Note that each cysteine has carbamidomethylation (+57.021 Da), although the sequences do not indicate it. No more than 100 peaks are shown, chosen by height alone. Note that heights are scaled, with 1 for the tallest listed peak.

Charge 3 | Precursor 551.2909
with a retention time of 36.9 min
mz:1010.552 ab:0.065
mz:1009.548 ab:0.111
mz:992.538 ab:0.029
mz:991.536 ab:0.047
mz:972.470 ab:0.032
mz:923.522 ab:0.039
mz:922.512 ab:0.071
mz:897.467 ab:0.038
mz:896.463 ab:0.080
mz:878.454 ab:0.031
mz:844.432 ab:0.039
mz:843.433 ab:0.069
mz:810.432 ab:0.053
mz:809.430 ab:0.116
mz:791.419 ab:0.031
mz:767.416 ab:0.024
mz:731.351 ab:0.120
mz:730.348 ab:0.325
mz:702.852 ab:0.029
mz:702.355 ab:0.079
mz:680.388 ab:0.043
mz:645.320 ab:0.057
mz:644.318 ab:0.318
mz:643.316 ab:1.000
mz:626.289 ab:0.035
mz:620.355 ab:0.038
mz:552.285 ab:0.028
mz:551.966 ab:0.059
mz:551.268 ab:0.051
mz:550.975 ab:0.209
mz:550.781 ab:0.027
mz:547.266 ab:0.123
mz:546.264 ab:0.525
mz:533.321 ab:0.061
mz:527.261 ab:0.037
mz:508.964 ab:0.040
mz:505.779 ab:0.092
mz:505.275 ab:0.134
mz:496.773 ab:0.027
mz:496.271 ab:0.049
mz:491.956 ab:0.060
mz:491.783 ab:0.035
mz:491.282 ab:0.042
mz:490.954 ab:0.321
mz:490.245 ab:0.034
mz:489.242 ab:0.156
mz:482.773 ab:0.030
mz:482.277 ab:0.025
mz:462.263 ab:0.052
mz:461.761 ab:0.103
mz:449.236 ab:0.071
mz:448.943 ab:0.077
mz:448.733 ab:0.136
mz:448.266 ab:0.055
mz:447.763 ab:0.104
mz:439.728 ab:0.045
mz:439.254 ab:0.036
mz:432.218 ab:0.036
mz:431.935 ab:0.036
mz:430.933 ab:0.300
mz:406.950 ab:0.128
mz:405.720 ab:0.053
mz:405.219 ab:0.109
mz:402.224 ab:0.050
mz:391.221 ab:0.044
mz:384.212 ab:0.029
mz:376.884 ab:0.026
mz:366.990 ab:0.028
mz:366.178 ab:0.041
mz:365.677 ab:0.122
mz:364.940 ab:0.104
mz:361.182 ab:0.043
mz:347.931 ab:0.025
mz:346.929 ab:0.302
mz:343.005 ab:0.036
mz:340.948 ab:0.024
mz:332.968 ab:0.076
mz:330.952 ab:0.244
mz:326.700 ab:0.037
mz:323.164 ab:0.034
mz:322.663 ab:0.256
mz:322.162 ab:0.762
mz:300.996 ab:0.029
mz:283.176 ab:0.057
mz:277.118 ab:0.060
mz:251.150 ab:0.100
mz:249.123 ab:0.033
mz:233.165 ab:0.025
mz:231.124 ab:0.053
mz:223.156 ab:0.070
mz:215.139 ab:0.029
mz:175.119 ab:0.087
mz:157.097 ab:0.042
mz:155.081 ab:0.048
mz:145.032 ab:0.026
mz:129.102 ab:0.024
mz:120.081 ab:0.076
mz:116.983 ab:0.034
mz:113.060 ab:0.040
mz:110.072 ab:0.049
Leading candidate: PGKHLFEISPGGAGER (confidence 0.99)
Modifications: none | Elemental formula: C73H114N22O22 | Theoretical neutral mass: 1650.8478 Da | Share of listed intensity explained: 63% | Protein's organism: Homo sapiens
Explained peaks:
- y1, 175.119
- y3, 361.182
- y4, 432.218
- y5, 489.242
- y6, 546.264
- y7, 643.316
- y7++, 322.162
- y8, 730.348
- y8++, 365.677
- y9, 843.433
- y10, 972.470
- b2, 155.081
- b3, 283.176
- b5, 533.321
- b6, 680.388
- b7, 809.430
- b7++, 405.219
- b8, 922.512
- b8++, 461.761
- b9, 1009.548
- b9++, 505.275
- y7-NH3, 626.289
- b4-H2O, 402.224
- b7-H2O, 791.419
- b9-H2O, 991.536
- b9-H2O++, 496.271
- int. HL-CO, 223.156
- int. FE-CO, 249.123
- int. HL, 251.150
- int. FE, 277.118
- int. HLFE, 527.261
- immonium H, 110.072
- immonium F, 120.081
- y7++ M+1, 322.663
- y7++ M+2, 323.164
- y8++ M+1, 366.178
- b7++ M+1, 405.720
- b8++ M+1, 462.263
- y5 M+1, 490.245
- b9-H2O++ M+1, 496.773
- b9++ M+1, 505.779
- y6 M+1, 547.266
- y7 M+1, 644.318
- y7 M+2, 645.320
- y8 M+1, 731.351
- b7 M+1, 810.432
- y9 M+1, 844.432
- b8 M+1, 923.522
- b9-H2O M+1, 992.538
- b9 M+1, 1010.552

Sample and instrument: The sample derives from Homo sapiens. Acquired with HCD fragmentation.